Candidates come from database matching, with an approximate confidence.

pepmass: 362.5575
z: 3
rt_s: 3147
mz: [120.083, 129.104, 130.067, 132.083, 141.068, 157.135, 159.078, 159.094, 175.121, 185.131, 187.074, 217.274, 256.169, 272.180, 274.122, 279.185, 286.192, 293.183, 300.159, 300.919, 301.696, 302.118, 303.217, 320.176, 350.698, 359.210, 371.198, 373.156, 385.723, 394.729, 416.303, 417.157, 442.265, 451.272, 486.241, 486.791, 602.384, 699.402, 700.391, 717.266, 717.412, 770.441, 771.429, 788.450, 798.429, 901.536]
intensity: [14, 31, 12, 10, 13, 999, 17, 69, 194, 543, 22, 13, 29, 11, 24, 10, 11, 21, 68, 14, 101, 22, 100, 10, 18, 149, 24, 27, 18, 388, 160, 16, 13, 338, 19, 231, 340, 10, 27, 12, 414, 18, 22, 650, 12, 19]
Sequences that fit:
* IALADWLKR [confident]
Formula: C51H84N14O12
Calculated mass: 1084.6393 Da
Precursor mass error: +10.4 ppm
Observed mass: 1084.651 Da
Ions assigned: 157.14 a2, 159.08 internal AD-CO, 159.09 Imm-W, 175.12 y1, 185.13 b2, 187.07 internal AD, 256.17 internal ALA, 274.12 internal DW-CO, 286.19 y2-NH3, 293.18 y4-NH3²⁺, 300.16 internal LAD, 301.70 y4²⁺, 302.12 internal DW, 303.22 y2, 350.70 y5-NH3²⁺, 359.21 y5²⁺, 371.20 internal ALAD, 373.16 internal ADW, 385.72 y6-H2O²⁺, 394.73 y6²⁺, 416.30 y3, 442.27 y7-H2O²⁺, 451.27 y7²⁺, 486.24 internal LADW, 486.79 y8²⁺, 602.38 y4, 699.40 y5-H2O, 700.39 y5-NH3, 717.41 y5, 770.44 y6-H2O, 771.43 y6-NH3, 788.45 y6, 901.54 y7

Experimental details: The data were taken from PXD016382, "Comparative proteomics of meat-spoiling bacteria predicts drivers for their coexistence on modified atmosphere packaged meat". Experimental condition: material: bacterial cells; medium: meat simulation medium; time: exponential growth phase. Cleaved with trypsin. Fragmentation by HCD; spectra measured on Q Exactive HF-X.